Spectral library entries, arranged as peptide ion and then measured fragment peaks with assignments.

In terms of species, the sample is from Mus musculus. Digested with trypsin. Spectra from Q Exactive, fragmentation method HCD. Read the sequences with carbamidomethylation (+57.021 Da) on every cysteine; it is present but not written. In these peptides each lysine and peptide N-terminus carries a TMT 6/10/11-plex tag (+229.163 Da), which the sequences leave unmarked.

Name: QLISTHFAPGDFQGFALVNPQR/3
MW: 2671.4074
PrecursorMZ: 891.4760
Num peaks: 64
110.071 100 imm. H
110.074 2
120.080 16 imm. F
155.081 3 int(PG)
175.118 8 y1
198.123 1 int(PQ-28)
211.118 3
226.118 4 int(PQ)
230.169 4 tag ion
257.139 2 int(HF-28)
270.107 16 int(PGD)
276.133 3 int(FQ)
285.133 2 int(HF)
327.212 2
330.232 2 a1
338.160 2
341.144 2 int(APGD)
358.227 9 b1
377.735 2
383.202 7 y3-17
389.180 5
400.229 9 y3
417.175 3 int(PGDF)
419.259 3
432.267 2
433.256 3
434.202 2
441.272 16
443.316 2 a2
446.264 10 b6-18(2+)
455.270 19 b6(2+)
471.311 13 b2
497.245 4 y4-17
514.271 6 y4
514.806 4
528.804 6 b7(2+)
545.233 3 int(PGDFQ)
564.322 4 b8(2+)
584.395 12 b3
613.339 4 y5
653.416 4 b4-18
671.426 11 b4
726.420 3 y6
728.445 3
736.453 2
744.479 3 a5
754.463 16 b5-18
772.473 23 b5
797.459 6 y7
820.359 1
881.537 3 a6
909.532 7 b6
944.527 3 y8
1001.549 9 y9
1028.604 2 a7
1056.600 3 b7
1112.582 1 y10-17
1127.637 3 b8
1129.608 4 y10
1276.675 6 y11
1448.722 2 y13
1545.774 10 y14
1546.778 11 y14+i
1616.813 2 y15
Conf.: 99%